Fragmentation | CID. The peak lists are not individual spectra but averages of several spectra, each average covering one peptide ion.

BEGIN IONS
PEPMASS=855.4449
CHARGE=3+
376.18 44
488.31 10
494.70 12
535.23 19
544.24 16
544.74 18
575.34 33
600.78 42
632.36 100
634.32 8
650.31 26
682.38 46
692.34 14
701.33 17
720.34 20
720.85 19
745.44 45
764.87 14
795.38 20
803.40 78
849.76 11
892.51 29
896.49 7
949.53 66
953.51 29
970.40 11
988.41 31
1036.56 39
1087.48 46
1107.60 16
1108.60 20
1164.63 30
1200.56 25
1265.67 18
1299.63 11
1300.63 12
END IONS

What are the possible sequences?
[Acetyl]-ASGEEGKGETVLVTGASGFIGSTLVR (prob. 0.90); alternatively ASGEEGK[Acetyl]GETVLVTGASGFIGSTLVR (prob. 0.05)
The site of the modification is ambiguous.

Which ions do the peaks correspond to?
632.36 is y6 | 949.53 is y9 | 1087.48 is b11 | 745.44 is y7 | 600.78 is b12^2+ | 1036.56 is y10 | 575.34 is y5 | 988.41 is b10 | 1164.63 is y12 | 892.51 is y8 | 650.31 is b13^2+ | 1200.56 is b12 | 720.34 is b15-H2O^2+ | 1108.60 is y11 iso1 | 535.23 is b11-H2O^2+ | 720.85 is b15-NH3^2+ | 1265.67 is y13 | 544.74 is b11^2+ iso1 | 544.24 is b11^2+ | 1107.60 is y11 | 764.87 is b16^2+ | 692.34 is b14-NH3^2+ | 494.70 is b10^2+ | 1300.63 is b13 iso1 | 1299.63 is b13 | 970.40 is b10-H2O | 849.76 is precursor-NH3^3+ | 488.31 is y4

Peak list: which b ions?
b10, b11, b12, b13 and b16.

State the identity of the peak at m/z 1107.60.
The peak at m/z 1107.60 is assigned to y11, which represents the last 11 residues (ASGFIGSTLVR), charge 1+.

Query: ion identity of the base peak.
The m/z 632.36 peak is y6, meaning the last 6 residues (GSTLVR), charge 1+.

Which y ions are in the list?
y4, y5, y6, y7, y8, y9, y10, y11, y12 and y13.